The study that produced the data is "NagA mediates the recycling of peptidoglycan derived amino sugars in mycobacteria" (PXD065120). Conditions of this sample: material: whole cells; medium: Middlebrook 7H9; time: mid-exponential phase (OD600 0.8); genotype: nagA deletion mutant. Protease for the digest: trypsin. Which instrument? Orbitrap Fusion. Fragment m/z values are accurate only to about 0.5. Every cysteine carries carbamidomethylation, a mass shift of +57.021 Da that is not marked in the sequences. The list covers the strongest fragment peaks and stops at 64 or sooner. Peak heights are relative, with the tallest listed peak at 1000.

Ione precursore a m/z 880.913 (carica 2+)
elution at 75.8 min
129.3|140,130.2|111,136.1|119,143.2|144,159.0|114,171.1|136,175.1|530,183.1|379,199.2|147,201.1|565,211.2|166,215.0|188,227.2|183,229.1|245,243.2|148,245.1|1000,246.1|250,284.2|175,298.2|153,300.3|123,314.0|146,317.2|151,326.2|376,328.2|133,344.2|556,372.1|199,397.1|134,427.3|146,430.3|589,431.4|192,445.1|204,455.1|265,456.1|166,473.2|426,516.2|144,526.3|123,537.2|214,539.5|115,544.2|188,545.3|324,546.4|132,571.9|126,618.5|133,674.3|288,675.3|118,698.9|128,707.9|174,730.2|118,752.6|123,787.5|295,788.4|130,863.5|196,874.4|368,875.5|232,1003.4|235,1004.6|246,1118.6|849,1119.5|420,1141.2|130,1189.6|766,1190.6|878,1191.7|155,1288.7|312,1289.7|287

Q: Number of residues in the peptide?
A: Peptide length = 16 residues.

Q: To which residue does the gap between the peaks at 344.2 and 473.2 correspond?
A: That is a gap of 129.0, so it matches glutamate (E) (residue mass 129.0).

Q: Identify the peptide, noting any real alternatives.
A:
- EVDEVADESLEDLAAR (prob. 0.99)

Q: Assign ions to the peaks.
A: 1118.6 (y10) | 1189.6 (y11) | 430.3 (y4) | 201.1 (a2) | 344.2 (b3) | 175.1 (y1) | 473.2 (b4) | 1119.5 (y10+i) | 326.2 (b3-H2O) | 874.4 (y8) | 545.3 (y5) | 1288.7 (y12) | 787.5 (y7) | 674.3 (y6) | 1289.7 (y12+i) | 229.1 (b2) | 1003.4 (y9) | 875.5 (y8+i) | 431.4 (y4+i) | 544.2 (a5) | 211.2 (b2-H2O) | 317.2 (y3) | 546.4 (y5+i) | 788.4 (y7+i) | 300.3 (y3-NH3) | 675.3 (y6+i)

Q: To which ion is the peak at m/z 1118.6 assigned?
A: mz=1118.6; ion=y10; description=the last 10 residues (DESLEDLAAR), charge 1+

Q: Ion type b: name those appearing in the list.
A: b2, b3 and b4.